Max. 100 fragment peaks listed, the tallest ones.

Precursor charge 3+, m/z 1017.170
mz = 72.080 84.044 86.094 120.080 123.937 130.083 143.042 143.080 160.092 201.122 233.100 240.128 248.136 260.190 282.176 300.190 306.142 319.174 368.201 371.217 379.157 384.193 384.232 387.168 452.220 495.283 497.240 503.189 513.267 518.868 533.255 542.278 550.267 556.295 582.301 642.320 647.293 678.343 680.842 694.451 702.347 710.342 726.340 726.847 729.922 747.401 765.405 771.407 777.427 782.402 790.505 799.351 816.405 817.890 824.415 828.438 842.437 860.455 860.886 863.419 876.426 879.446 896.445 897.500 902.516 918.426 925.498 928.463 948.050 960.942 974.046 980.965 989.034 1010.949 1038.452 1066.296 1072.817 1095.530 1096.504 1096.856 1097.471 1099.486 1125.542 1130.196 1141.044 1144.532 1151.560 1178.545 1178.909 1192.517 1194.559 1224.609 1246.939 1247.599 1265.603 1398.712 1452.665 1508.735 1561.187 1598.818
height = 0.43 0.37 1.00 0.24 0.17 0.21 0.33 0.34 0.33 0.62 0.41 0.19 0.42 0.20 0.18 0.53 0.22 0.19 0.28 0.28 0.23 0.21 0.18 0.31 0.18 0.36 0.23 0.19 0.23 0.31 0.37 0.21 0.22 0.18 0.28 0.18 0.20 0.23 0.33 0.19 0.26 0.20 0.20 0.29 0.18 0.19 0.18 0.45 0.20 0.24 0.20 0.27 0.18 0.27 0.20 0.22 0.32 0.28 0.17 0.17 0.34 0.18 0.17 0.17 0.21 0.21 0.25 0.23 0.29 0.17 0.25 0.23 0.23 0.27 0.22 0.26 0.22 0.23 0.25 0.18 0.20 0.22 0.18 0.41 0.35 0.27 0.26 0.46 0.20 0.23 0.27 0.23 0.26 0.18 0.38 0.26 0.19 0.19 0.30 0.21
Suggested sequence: TVVMQSTIGDLIDPAGWAEWDKDFALK[Carbamyl]
P(correct): 40%
Other possibilities: none of these [60%]
Ion assignments:
879.45  y7
1194.56  y9
1265.60  y10
726.34  y11 2+
1508.74  y12
1095.53  y19 2+
201.12  b2
300.19  b3
860.46  b8
1598.82  b16
747.40  y6-NH3
1247.60  y10-H2O
282.18  b3-H2O
842.44  b8-H2O
72.08  imm(V)
84.04  imm(E-H2O)
86.09  imm(L/I)
120.08  imm(F)
726.85  y11 2+ isotope

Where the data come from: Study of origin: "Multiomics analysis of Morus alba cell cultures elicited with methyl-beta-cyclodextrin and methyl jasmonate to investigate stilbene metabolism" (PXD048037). The sample material stems from Morus alba. Sample details: material: suspension culture cells; extract: total protein, phenol extraction, tryptic digest. Digestion of the proteins employed trypsin. Fragmentation was carried out by CID, with 6550 iFunnel Q-TOF LC/MS as the instrument.